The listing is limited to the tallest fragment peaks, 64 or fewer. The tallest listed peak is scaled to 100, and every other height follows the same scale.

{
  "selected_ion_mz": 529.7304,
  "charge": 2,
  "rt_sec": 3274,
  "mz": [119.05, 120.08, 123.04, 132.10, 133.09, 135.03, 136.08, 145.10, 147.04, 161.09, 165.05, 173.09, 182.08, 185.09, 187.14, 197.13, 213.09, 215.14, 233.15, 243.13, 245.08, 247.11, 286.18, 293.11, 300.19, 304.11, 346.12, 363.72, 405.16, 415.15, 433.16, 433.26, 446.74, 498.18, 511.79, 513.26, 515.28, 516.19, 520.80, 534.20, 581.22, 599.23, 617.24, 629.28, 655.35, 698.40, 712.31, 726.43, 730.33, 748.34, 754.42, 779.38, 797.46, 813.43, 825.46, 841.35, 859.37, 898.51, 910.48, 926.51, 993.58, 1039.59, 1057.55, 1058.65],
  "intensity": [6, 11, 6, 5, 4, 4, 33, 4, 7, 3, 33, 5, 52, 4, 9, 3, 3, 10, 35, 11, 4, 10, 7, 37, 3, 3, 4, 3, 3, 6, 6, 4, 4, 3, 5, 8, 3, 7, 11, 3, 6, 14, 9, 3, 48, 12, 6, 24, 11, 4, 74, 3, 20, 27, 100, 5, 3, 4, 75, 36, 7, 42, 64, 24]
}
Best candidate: TSDETTLEY, high
Mods: none | Protein match: Protein ELYS (AHCTF1, Q8WYP5) | Location: 1313-1321
Peak labels: {"y1": 182.08, "y2-H2O": 293.11, "imm Y": 136.08, "b7-H2O": 730.33, "b6-H2O": 617.24, "b5-H2O": 516.19, "b4-H2O": 415.15, "b4": 433.16, "b7": 748.34, "a4": 405.16, "b8-H2O": 859.37, "a2": 161.09, "b5": 534.20, "b3": 304.11}
Probable co-eluting peptide: RPLSSNVATL (2+), giving y1 132.10, y2 233.15, b6 655.35, b7 754.42, b8 825.46, b9 926.51

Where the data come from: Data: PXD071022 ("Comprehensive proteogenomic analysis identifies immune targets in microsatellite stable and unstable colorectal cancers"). The sample originates from Homo sapiens. Sample details: material: primary tumor tissue (colon); clinical group: colorectal adenocarcinoma; extract: HLA class I peptides (W6/32 immunoprecipitation). The experiment did not involve protease digestion of the sample. The instrument in this experiment was Orbitrap Ascend.